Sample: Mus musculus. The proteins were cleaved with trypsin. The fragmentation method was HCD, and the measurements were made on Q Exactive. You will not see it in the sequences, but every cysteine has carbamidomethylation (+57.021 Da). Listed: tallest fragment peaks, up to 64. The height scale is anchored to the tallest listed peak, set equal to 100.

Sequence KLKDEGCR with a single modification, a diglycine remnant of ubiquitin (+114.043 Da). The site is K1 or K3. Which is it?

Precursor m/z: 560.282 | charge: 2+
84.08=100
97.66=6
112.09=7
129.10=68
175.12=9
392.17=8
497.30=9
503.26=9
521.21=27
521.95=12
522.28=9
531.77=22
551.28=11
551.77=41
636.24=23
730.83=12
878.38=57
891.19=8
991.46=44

For y6 at 878.38 and y7 at 991.46, K3 gives a match and placement on K1 gives none. Modified at K3: KLK[GG]DEGCR.

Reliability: confident
Peaks accounted for:
84.08: Imm-K-NH3
112.09: Imm-R-NH3
175.12: y1
392.17: y3
521.21: y4
551.28: precursor-H2O^2+
551.77: precursor-NH3^2+
636.24: y5
878.38: y6
991.46: y7